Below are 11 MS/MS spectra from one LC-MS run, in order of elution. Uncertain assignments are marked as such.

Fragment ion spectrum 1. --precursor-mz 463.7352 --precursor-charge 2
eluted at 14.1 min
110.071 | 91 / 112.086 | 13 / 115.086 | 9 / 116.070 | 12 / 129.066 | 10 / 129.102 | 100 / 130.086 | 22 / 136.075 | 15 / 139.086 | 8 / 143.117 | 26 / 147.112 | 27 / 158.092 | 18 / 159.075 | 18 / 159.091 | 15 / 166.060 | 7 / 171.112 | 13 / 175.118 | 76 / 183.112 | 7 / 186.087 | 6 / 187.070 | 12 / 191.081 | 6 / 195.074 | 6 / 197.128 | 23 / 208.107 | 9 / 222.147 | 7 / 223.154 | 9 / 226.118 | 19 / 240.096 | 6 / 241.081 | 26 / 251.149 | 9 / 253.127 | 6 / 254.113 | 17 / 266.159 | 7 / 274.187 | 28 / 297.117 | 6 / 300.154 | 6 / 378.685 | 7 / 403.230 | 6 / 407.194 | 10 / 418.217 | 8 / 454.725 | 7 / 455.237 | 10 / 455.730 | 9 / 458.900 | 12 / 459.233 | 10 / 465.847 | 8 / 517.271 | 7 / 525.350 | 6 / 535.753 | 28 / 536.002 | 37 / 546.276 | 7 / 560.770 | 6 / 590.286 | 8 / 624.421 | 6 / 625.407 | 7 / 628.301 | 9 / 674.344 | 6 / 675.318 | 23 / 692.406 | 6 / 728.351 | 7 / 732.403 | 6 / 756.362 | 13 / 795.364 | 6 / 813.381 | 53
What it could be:
1. IGQQ[Ammonia-loss]NEVR - weak, 40%
2. IGQ[Ammonia-loss]QNEVR - very weak, 30%
Localization is not certain.
Assignments (best match):
- 112.086: imm R-NH3
- 143.117: a2
- 158.092: y1-NH3
- 171.112: b2
- 175.118: y1
- 274.187: y2
- 297.117: internal GQQ[Ammonia-loss]
- 378.685: y6²⁺
- 403.230: y3
- 407.194: y7²⁺
- 517.271: y4
- 628.301: y5
- 756.362: y6
- 795.364: y7-H2O
- 813.381: y7

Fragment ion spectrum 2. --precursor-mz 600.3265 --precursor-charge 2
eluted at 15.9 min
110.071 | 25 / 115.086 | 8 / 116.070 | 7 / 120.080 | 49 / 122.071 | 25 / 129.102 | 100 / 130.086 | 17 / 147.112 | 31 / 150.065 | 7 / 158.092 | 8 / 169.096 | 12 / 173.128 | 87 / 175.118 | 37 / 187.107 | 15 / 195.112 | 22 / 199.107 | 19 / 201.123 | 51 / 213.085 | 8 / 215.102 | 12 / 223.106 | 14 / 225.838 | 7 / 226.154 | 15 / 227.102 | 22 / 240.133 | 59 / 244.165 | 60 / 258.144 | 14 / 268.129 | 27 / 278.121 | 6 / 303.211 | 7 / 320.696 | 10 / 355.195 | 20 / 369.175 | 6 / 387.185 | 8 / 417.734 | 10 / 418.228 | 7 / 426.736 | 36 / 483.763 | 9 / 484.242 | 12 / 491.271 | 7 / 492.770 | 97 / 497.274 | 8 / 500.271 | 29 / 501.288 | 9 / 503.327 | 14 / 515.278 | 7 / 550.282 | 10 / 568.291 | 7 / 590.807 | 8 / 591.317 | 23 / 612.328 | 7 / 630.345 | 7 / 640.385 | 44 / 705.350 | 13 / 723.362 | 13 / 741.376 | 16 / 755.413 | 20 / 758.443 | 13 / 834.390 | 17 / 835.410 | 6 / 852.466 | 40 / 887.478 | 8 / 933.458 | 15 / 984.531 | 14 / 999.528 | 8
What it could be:
1. TVFPN[Deamidated]HTVKR - very strong, 99%
Formula: C54H86N16O15; Monoisotopic mass: 1198.6459 Da; Explained intensity: 37%; Backbone bonds with an ion: 7 of 9; Residues the ladder does not order: T1-V2, T7-V8
Assignments:
- 110.071: imm H
- 120.080: imm F
- 158.092: y1-NH3
- 173.128: a2
- 175.118: y1
- 201.123: b2
- 303.211: y2
- 320.696: y5²⁺
- 417.734: y7-H2O²⁺
- 426.736: y7²⁺
- 500.271: y8²⁺
- 503.327: y4
- 591.317: precursor-H2O²⁺
- 640.385: y5
- 755.413: y6
- 852.466: y7
- 999.528: y8

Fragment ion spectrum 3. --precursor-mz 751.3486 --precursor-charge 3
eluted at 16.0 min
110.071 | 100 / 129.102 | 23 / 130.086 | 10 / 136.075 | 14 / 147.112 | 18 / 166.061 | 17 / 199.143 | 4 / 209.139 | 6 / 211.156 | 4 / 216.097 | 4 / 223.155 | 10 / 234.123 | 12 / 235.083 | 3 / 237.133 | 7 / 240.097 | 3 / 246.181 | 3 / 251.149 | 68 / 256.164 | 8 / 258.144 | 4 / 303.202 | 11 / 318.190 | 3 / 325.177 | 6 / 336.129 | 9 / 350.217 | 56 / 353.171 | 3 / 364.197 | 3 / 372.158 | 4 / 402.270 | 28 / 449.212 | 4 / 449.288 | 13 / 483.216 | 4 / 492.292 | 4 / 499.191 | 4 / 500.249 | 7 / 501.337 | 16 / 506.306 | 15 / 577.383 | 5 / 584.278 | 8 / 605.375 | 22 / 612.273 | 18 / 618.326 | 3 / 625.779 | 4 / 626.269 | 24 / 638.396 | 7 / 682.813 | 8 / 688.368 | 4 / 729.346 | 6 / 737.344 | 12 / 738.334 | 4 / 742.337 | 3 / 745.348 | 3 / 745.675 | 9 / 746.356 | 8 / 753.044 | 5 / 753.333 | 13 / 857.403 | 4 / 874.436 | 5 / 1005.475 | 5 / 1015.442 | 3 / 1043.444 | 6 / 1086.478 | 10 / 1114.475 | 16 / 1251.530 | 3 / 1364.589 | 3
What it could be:
1. ITD[Dehydrated]HYKEYSQMQQQNTQK - very weak, 20%
2. IT[Dehydrated]DHYKEYSQMQQQNTQK - very weak, 15%
Localization is not certain.
Assignments (best match):
- 110.071: imm H
- 129.102: y1-H2O
- 130.086: y1-NH3
- 136.075: imm Y
- 147.112: y1
- 258.144: y2-NH3
- 336.129: internal TD[Dehydrated]H
- 449.212: b4
- 499.191: internal TD[Dehydrated]HY
- 584.278: a5
- 612.273: b5
- 729.346: y6-NH3
- 745.348: precursor-H2O³⁺
- 745.675: precursor-NH3³⁺
- 857.403: y7-NH3
- 874.436: y7
- 1005.475: y8
- 1015.442: b8-NH3

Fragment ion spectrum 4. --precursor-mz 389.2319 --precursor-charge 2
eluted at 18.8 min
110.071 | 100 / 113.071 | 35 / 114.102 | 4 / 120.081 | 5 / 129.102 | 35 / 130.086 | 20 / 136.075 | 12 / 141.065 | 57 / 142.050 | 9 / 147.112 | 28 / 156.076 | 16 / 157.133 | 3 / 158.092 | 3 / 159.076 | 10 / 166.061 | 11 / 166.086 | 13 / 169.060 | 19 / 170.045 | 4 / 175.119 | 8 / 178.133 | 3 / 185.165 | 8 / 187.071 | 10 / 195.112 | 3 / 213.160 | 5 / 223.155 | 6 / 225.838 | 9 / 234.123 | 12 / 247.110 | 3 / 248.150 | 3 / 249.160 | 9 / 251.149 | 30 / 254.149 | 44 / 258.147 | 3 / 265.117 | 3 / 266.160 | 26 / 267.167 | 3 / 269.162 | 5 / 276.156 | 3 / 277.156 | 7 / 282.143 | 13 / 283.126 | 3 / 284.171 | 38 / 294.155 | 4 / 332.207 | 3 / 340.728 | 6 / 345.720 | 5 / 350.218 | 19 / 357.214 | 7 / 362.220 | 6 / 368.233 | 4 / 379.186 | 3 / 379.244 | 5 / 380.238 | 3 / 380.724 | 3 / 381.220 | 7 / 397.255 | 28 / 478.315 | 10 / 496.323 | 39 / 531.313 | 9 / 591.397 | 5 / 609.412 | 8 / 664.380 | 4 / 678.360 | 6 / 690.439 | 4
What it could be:
1. D[Dehydrated]ALVLHK - strong, 90%
Formula: C36H60N10O9; Monoisotopic mass: 776.4545 Da; Explained intensity: 66%; Backbone bonds with an ion: 6 of 6; Residues the ladder does not order: none
Assignments:
- 110.071: imm H
- 129.102: y1-H2O
- 130.086: y1-NH3
- 141.065: a2
- 147.112: y1
- 169.060: b2
- 185.165: internal LV-CO
- 213.160: internal LV
- 223.155: internal LH-CO
- 251.149: internal LH
- 254.149: a3
- 266.160: y2-H2O
- 282.143: b3
- 284.171: y2
- 332.207: y6-NH3²⁺
- 340.728: y6²⁺
- 350.218: internal VLH
- 379.244: y3-H2O
- 380.724: precursor-NH3²⁺
- 397.255: y3
- 478.315: y4-H2O
- 496.323: y4
- 609.412: y5

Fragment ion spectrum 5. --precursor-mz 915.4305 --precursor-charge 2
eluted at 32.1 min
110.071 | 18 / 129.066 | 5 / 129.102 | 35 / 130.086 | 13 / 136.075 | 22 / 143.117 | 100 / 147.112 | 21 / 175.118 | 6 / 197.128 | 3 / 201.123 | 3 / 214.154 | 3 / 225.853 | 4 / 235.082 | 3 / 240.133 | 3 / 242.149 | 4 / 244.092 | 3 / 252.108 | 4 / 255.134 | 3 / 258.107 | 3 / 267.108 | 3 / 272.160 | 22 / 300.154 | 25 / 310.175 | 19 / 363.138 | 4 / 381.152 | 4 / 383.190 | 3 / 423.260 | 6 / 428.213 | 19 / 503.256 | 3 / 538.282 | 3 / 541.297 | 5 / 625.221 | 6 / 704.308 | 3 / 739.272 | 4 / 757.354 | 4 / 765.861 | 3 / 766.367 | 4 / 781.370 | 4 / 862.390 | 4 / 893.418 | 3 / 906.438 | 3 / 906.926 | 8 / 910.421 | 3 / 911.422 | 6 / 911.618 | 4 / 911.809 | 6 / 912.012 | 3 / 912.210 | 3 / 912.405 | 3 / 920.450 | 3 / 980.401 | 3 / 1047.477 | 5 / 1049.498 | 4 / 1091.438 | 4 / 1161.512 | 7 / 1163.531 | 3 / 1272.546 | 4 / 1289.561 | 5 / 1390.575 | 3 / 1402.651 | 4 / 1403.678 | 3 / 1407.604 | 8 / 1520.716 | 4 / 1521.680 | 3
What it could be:
1. [Carbamidomethyl]-IEQLQNHENEDIYK - weak, 60%
2. IE[Carbamidomethyl]QLQNHENEDIYK - very weak, 15%
Localization is not certain.
Assignments (best match):
- 110.071: imm H
- 129.102: y1-H2O
- 130.086: y1-NH3
- 136.075: imm Y
- 143.117: a1
- 147.112: y1
- 214.154: internal QL-CO
- 242.149: internal QL
- 244.092: internal EN
- 252.108: internal NH
- 258.107: internal EQ
- 267.108: internal HE
- 272.160: a2
- 300.154: b2
- 310.175: y2
- 363.138: internal NHE-H2O
- 381.152: internal NHE
- 423.260: y3
- 428.213: b3
- 538.282: y4
- 541.297: b4
- 704.308: b11²⁺
- 757.354: y12-NH3²⁺
- 765.861: y12²⁺
- 766.367: b6-NH3
- 781.370: y6
- 906.438: precursor-H2O²⁺
- 906.926: precursor-NH3²⁺
- 910.421: y7
- 920.450: b7
- 1047.477: y8
- 1049.498: b8
- 1161.512: y9
- 1163.531: b9
- 1272.546: y10-NH3
- 1289.561: y10
- 1390.575: b11-NH3
- 1402.651: y11
- 1407.604: b11

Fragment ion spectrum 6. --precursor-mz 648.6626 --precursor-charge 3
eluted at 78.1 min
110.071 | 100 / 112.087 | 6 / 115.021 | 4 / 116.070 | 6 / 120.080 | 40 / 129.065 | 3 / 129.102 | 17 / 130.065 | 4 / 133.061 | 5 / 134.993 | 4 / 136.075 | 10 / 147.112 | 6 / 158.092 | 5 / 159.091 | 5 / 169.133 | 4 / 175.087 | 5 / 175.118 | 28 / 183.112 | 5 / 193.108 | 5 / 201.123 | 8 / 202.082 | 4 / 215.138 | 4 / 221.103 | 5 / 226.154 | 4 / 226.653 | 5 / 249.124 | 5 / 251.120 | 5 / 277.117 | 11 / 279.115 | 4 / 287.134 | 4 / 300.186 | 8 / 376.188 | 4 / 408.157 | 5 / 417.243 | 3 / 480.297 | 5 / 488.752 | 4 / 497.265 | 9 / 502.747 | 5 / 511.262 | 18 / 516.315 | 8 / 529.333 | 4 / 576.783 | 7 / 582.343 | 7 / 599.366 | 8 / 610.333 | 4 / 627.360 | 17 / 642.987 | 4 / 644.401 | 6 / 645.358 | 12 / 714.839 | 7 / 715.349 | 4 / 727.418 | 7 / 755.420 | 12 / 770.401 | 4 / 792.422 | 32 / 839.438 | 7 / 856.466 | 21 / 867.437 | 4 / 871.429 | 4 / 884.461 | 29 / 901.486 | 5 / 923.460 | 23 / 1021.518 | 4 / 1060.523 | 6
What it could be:
1. RLD[Dehydrated]LFQEHMFEVLER - strong, 85%
Formula: C88H134N24O24S; Monoisotopic mass: 1942.9724 Da; Explained intensity: 71%; Backbone bonds with an ion: 10 of 14; Residues the ladder does not order: R1-L4, L13-E14
Assignments:
- 110.071: imm H
- 112.087: imm R-NH3
- 120.080: imm F
- 158.092: y1-NH3
- 175.118: y1
- 249.124: internal FE-CO
- 251.120: internal MF-CO
- 277.117: internal FE
- 279.115: internal MF
- 287.134: y2-NH3
- 376.188: internal FEV
- 408.157: internal MFE
- 417.243: y3
- 480.297: b4
- 502.747: b8-NH3²⁺
- 511.262: b8²⁺
- 516.315: y4
- 576.783: b9²⁺
- 599.366: a5
- 610.333: b5-NH3
- 627.360: b5
- 642.987: precursor-NH3³⁺
- 645.358: y5
- 714.839: b11²⁺
- 755.420: b6
- 792.422: y6
- 856.466: a7
- 867.437: b7-NH3
- 884.461: b7
- 923.460: y7
- 1021.518: b8
- 1060.523: y8

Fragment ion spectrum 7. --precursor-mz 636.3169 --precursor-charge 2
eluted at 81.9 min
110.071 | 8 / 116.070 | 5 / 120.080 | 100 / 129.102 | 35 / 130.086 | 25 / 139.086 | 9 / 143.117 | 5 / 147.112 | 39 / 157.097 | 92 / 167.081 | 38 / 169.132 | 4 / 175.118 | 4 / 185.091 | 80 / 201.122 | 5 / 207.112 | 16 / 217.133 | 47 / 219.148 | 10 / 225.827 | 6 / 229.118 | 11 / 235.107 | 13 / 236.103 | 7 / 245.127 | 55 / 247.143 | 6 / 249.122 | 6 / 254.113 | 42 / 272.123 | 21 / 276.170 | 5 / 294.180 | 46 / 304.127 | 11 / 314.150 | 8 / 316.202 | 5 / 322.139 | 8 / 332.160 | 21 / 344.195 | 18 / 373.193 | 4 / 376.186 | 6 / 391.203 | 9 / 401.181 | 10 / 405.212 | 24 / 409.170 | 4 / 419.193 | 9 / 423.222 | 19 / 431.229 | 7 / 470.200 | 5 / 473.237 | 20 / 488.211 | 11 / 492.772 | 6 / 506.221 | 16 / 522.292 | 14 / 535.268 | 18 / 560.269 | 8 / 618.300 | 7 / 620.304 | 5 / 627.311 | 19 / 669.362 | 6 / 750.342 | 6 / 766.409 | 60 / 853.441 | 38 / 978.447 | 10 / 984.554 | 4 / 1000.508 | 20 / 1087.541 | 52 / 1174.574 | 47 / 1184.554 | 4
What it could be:
1. PSSFSPFVEFK - very strong, 99%
Formula: C62H86N12O17; Monoisotopic mass: 1270.6234 Da; Explained intensity: 92%; Backbone bonds with an ion: 10 of 10; Residues the ladder does not order: none
Assignments:
- 120.080: imm F
- 129.102: y1-H2O
- 130.086: y1-NH3
- 147.112: y1
- 157.097: a2
- 167.081: b2-H2O
- 185.091: b2
- 201.122: internal VE-CO
- 207.112: internal SF-CO
- 217.133: internal PF-CO
- 219.148: internal FV-CO
- 229.118: internal VE
- 235.107: internal SF
- 245.127: internal PF
- 247.143: internal FV
- 254.113: b3-H2O
- 272.123: b3
- 276.170: y2-H2O
- 294.180: y2
- 304.127: internal SSF-H2O
- 314.150: internal FSP-H2O
- 322.139: internal SSF
- 332.160: internal FSP
- 344.195: internal PFV
- 376.186: internal FVE
- 401.181: b4-H2O
- 405.212: y3-H2O
- 409.170: internal SSFS
- 419.193: b4
- 423.222: y3
- 431.229: internal SPFV
- 473.237: internal PFVE
- 488.211: b5-H2O
- 506.221: b5
- 522.292: y4
- 535.268: y9-H2O²⁺
- 620.304: internal PFVEF
- 627.311: precursor-H2O²⁺
- 669.362: y5
- 750.342: b7
- 766.409: y6
- 853.441: y7
- 978.447: b9
- 1000.508: y8
- 1087.541: y9
- 1174.574: y10

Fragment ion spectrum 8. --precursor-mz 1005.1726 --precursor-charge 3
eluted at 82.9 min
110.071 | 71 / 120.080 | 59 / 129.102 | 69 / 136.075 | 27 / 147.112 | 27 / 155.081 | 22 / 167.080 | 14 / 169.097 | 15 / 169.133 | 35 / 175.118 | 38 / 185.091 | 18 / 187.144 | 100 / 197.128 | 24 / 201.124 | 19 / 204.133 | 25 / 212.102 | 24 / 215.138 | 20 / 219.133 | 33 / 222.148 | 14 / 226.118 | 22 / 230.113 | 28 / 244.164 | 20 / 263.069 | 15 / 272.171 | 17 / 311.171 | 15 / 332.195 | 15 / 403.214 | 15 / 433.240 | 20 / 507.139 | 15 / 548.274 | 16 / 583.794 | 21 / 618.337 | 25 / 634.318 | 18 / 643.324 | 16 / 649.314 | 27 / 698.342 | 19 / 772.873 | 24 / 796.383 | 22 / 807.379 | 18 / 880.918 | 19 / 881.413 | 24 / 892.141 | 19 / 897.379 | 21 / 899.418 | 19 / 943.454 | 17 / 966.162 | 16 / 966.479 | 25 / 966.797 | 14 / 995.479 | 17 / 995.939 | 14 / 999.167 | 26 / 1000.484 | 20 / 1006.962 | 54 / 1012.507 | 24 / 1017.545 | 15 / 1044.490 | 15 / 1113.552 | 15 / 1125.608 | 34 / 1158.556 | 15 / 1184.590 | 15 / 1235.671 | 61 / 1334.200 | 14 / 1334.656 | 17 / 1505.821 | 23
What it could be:
1. TPVANQSSNLTATQMSFPVQGVHTVAQTV - strong, 90%
Formula: C129H209N37O44S; Monoisotopic mass: 3012.4975 Da; Explained intensity: 27%; Backbone bonds with an ion: 8 of 28; Residues the ladder does not order: T1-S7, S8-N9, T13-F17, P18-H23, T24-Q27, T28-V29
Assignments:
- 110.071: imm H
- 120.080: imm F
- 201.124: y2-H2O
- 219.133: y2
- 618.337: y6
- 698.342: b7
- 881.413: b9-H2O
- 899.418: b9
- 995.479: b10-NH3
- 999.167: precursor-H2O³⁺
- 1012.507: b10
- 1113.552: b11
- 1184.590: b12
- 1235.671: y12

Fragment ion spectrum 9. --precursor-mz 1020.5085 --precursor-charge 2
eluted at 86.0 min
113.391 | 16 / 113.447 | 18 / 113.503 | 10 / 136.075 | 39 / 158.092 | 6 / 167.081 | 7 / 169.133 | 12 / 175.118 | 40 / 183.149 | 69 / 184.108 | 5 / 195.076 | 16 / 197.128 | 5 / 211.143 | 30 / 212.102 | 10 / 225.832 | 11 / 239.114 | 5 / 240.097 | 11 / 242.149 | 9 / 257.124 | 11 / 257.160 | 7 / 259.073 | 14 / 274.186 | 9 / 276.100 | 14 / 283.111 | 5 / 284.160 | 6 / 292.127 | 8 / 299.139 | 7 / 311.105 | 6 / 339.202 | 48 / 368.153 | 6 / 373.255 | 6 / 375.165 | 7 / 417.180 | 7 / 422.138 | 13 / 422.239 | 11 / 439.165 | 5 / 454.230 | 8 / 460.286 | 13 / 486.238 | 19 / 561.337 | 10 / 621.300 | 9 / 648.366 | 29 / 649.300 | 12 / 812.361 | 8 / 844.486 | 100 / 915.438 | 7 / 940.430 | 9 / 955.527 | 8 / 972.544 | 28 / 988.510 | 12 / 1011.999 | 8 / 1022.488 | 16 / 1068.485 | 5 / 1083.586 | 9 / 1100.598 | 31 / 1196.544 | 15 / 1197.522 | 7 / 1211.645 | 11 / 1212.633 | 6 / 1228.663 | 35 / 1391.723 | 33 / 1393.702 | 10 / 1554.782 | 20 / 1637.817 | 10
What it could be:
1. PIQM[Oxidation]YYQQQPVSTSVVR - very strong, 99%
Formula: C90H142N24O28S; Monoisotopic mass: 2039.0146 Da; Explained intensity: 78%; Backbone bonds with an ion: 14 of 16; Residues the ladder does not order: P1-I2, P10-V11
Assignments:
- 136.075: imm Y
- 158.092: y1-NH3
- 169.133: internal PV-CO
- 175.118: y1
- 183.149: a2
- 197.128: internal PV
- 211.143: b2
- 242.149: internal IQ
- 257.124: internal QQ
- 257.160: y2-NH3
- 274.186: y2
- 276.100: internal QM[Oxidation]
- 283.111: internal M[Oxidation]Y-CO
- 284.160: internal PVS
- 292.127: internal YQ
- 311.105: internal M[Oxidation]Y
- 339.202: b3
- 373.255: y3
- 422.239: b4-CH4SO
- 439.165: internal QM[Oxidation]Y
- 460.286: y4
- 486.238: b4
- 561.337: y5
- 621.300: a5
- 648.366: y6
- 649.300: b5
- 812.361: b6
- 844.486: y8
- 915.438: y15²⁺
- 955.527: y9-NH3
- 972.544: y9
- 988.510: precursor-CH4SO²⁺
- 1011.999: precursor-NH3²⁺
- 1068.485: b8
- 1083.586: y10-NH3
- 1100.598: y10
- 1196.544: b9
- 1211.645: y11-NH3
- 1228.663: y11
- 1391.723: y12
- 1554.782: y13
- 1637.817: y14-CH4SO

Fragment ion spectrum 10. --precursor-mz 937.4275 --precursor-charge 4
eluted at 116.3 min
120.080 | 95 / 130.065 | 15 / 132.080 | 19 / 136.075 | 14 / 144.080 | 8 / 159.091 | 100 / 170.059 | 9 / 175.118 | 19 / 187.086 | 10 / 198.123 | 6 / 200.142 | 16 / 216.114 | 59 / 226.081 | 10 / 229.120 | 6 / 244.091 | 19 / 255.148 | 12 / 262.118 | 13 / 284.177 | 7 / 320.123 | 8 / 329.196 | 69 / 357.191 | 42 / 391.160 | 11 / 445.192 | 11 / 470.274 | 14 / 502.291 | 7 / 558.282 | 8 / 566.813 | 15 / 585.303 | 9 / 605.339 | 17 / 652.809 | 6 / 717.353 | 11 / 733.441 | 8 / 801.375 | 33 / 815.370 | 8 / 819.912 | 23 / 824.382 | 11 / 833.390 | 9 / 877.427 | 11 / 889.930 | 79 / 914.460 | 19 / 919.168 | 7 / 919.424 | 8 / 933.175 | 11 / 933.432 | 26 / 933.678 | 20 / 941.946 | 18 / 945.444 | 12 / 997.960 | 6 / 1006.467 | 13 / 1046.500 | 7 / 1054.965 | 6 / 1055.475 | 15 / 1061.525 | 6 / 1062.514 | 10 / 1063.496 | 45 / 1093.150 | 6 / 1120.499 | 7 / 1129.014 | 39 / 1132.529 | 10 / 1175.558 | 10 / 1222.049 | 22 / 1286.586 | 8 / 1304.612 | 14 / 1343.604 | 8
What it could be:
1. [Carbamidomethyl]-WILDTDIFNEWMNEEDYEVDENRKPVSFR - moderate, 70%
Assignments:
- 120.080: imm F
- 136.075: imm Y
- 159.091: imm W
- 175.118: y1
- 216.114: a1
- 226.081: internal NE-H2O
- 244.091: internal NE
- 262.118: internal FN
- 329.196: a2
- 357.191: b2
- 391.160: internal FNE
- 445.192: internal LDTD
- 470.274: b3
- 502.291: y8²⁺
- 566.813: y9²⁺
- 585.303: b4
- 605.339: y5
- 801.375: b6
- 819.912: y13²⁺
- 877.427: y14²⁺
- 914.460: b7
- 933.175: precursor-NH3⁴⁺
- 933.432: y15-NH3²⁺
- 941.946: y15²⁺
- 997.960: y16-NH3²⁺
- 1006.467: y16²⁺
- 1061.525: b8
- 1063.496: y17²⁺
- 1093.150: y26³⁺
- 1120.499: y18-NH3²⁺
- 1129.014: y18²⁺
- 1222.049: y19²⁺
- 1304.612: b10
- 1343.604: y21²⁺

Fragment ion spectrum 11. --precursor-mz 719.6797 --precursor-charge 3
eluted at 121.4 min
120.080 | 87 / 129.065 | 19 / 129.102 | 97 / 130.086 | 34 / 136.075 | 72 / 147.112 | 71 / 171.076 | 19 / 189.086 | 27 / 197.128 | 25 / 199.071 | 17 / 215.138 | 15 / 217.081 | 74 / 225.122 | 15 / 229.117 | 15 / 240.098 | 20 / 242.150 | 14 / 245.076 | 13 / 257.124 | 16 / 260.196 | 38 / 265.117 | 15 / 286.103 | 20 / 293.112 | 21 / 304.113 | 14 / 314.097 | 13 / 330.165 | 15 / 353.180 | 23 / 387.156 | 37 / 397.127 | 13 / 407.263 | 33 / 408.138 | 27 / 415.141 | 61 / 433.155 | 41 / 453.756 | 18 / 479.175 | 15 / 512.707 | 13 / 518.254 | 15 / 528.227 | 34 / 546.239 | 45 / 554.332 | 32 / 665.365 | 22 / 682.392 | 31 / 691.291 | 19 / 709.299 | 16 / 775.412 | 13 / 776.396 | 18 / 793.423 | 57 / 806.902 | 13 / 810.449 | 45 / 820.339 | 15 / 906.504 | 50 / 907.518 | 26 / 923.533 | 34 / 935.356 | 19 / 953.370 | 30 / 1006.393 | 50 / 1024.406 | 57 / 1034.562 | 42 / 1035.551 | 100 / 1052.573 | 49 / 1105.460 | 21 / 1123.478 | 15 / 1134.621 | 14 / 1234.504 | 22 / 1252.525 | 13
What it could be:
1. TDSEIYEDAVE[Dehydrated]LQQFFIK - moderate, 65%
2. TDSEIYED[Dehydrated]AVELQQFFIK - very weak, 10%
3. TDSEIYE[Dehydrated]DAVELQQFFIK - very weak, 5%
Localization is not certain.
Assignments (best match):
- 120.080: imm F
- 129.102: y1-H2O
- 130.086: y1-NH3
- 136.075: imm Y
- 147.112: y1
- 189.086: a2
- 197.128: internal E[Dehydrated]L-CO
- 199.071: b2-H2O
- 217.081: b2
- 225.122: internal E[Dehydrated]L
- 242.150: internal LQ
- 245.076: internal ED
- 257.124: internal QQ
- 260.196: y2
- 265.117: internal YE-CO
- 286.103: b3-H2O
- 293.112: internal YE
- 304.113: b3
- 330.165: internal SEI
- 353.180: internal E[Dehydrated]LQ
- 407.263: y3
- 408.138: internal YED
- 415.141: b4-H2O
- 433.155: b4
- 453.756: y7-NH3²⁺
- 479.175: internal YEDA
- 528.227: b5-H2O
- 546.239: b5
- 554.332: y4
- 665.365: y5-NH3
- 682.392: y5
- 691.291: b6-H2O
- 709.299: b6
- 793.423: y6-NH3
- 810.449: y6
- 820.339: b7-H2O
- 906.504: y7-NH3
- 923.533: y7
- 935.356: b8-H2O
- 953.370: b8
- 1006.393: b9-H2O
- 1024.406: b9
- 1034.562: y8
- 1105.460: b10-H2O
- 1123.478: b10
- 1234.504: b11

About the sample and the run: The sample material stems from Homo sapiens. Structural study of the recombinant 13-subunit human PBAF chromatin remodeling complex bound to an in vitro acetylated nucleosome in the ADP-BeF3 state. Cross-linking mass spectrometry of the PBAF-nucleosome complex supported cryo-EM model building; the three runs are repeat injections of one cross-linked sample. Sample details: strain: Expi293F; material: purified recombinant PBAF complex bound to acetylated nucleosome; treatment: DSS cross-linking with ADP-BeF3. Protease: trypsin. Data were collected with HCD fragmentation on Q Exactive.